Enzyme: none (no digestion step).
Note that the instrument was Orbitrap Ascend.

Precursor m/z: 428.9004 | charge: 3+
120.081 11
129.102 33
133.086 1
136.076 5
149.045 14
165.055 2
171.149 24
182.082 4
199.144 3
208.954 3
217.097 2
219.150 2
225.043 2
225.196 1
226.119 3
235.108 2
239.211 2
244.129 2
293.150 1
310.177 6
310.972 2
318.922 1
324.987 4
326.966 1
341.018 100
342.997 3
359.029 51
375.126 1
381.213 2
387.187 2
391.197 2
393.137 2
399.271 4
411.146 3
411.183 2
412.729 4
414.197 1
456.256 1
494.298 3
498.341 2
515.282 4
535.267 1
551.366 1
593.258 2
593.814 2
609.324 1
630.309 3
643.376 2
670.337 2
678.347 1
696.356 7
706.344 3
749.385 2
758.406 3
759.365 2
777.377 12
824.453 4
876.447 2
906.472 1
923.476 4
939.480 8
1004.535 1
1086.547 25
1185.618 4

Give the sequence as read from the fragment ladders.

A precursor at m/z 428.9004 with charge 3+ means a neutral mass of 1283.679 Da.

y series (read from the C-terminus; start 19.018, water plus a proton):
y1 182.082: +163.064 = Y
y2 310.177: +128.095 = K
y3 381.213: +71.036 = A
y4 494.298: +113.085 = L/I
y5 609.324: +115.026 = D
y6 696.356: +87.032 = S
y7 824.453: +128.097 = K
y8 939.480: +115.027 = D
y9 1086.547: +147.067 = F
y10 1185.618: +99.071 = V
MH+ - last y ion: 99.07 = V

Match: VVFDKSDLAKY, calculated mass 1283.676 Da. The steps do not tell L from I, so the letters chosen there are not shown by the ladders.

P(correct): 99%
Interpreted peaks: y1 182.08 | y2 310.18 | y3 381.21 | y4 494.30 | y5 609.32 | y6 696.36 | y7 824.45 | y7^2+ 412.73 | y8 939.48 | y9 1086.55 | y10 1185.62 | b2 199.14 | y2-NH3 293.15 | y6-H2O 678.35 | y9-NH3^2+ 535.27 | a2 171.15 | internal SDLA 387.19 | internal FDK 391.20 | Imm-F 120.08 | Imm-Y 136.08